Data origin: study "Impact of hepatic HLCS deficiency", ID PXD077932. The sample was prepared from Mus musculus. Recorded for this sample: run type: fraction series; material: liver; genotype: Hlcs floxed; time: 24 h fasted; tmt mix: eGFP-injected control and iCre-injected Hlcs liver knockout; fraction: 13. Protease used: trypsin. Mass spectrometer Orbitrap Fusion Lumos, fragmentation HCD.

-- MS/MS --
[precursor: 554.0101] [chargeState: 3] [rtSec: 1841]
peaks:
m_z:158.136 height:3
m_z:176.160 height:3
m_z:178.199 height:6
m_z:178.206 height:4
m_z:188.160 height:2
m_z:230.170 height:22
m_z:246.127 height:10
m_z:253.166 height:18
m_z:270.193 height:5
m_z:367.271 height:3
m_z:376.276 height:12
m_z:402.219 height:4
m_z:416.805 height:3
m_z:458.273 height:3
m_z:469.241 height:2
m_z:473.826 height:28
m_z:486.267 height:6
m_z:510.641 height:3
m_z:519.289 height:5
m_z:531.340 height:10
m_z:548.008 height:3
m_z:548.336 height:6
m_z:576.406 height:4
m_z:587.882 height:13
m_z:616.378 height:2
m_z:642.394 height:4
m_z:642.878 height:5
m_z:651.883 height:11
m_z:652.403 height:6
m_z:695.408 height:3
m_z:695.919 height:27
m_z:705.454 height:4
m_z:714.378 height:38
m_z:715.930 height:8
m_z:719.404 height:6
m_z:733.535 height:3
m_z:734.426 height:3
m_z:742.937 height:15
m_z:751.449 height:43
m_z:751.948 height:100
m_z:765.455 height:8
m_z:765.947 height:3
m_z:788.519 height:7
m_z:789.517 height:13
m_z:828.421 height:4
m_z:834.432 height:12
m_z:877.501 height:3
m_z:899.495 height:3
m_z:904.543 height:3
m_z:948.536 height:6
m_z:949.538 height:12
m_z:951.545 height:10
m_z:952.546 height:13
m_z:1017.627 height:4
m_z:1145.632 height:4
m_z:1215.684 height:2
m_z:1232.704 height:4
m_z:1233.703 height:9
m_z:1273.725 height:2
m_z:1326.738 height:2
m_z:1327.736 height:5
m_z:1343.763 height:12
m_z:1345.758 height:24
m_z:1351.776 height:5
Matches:
1. LRSEIDNVK(tmt)K(tmt)	very strong
Modifications: a TMT 6/10/11-plex tag on K9 and a TMT 6/10/11-plex tag on K10 | Molecular formula: C67[13C]8H132N18[15N]2O21 | Mass error: -0.0 ppm | Matched intensity: 36% | Bond coverage: 8 of 9 | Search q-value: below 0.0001 | Precursor neutral mass: 1659.008 Da | Order not shown by the fragments: L1-R2
Explained peaks: b6 714.378, y4++ 473.826, y8++ 695.919, cleaved tag 230.170, b2-NH3 253.166, y6++ 587.882, y1 376.276, y5++ 531.340, y9-NH3++ 765.455, parent-NH3+++ 548.336, b4 486.267, y7++ 652.403, b9++ 642.878, b2 270.193, b7 828.421, parent-H2O+++ 548.008, y3++ 416.805, a4 458.273, y2 733.535, y2++ 367.271, b4-NH3 469.241